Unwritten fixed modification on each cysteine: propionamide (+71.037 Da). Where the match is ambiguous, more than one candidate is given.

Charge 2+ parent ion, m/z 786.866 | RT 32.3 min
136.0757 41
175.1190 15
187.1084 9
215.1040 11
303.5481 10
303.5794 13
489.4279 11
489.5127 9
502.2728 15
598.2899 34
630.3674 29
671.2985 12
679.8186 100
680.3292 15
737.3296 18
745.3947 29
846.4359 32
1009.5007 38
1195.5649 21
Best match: VDYGEYTDKNNVR (almost certain, 99%)
Modified residues: none
Molecular formula: C67H101N19O25
Calculated mass: 1571.7216 Da
Share of listed intensity explained: 87%
From protein: Single-stranded DNA-binding protein, mitochondrial (SSBP1, Q32PB0)
Position in protein: 114-126
Protein's organism: Bos taurus
Precursor neutral mass: 1571.717 Da
Residues the ladder does not order: G4-E5, N10-V12
Annotated peaks:
  136.08 Imm-Y
  175.12 y(1)
  187.11 a(2)
  215.10 b(2)
  502.27 y(4)
  598.29 y(10)^2
  630.37 y(5)
  671.30 y(11)-17^2
  679.82 y(11)^2
  737.33 y(12)^2
  745.39 y(6)
  846.44 y(7)
  1009.50 y(8)
  1195.56 y(10)

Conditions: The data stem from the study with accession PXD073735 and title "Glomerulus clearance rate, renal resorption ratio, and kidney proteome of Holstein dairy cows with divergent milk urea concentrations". Organism of origin: Bos taurus. The sample: strain: German Holstein; material: kidney cortex and medulla; medium: total mixed ration, 15% crude protein. The enzyme used for digestion was trypsin. Acquisition was done on Q Exactive HF.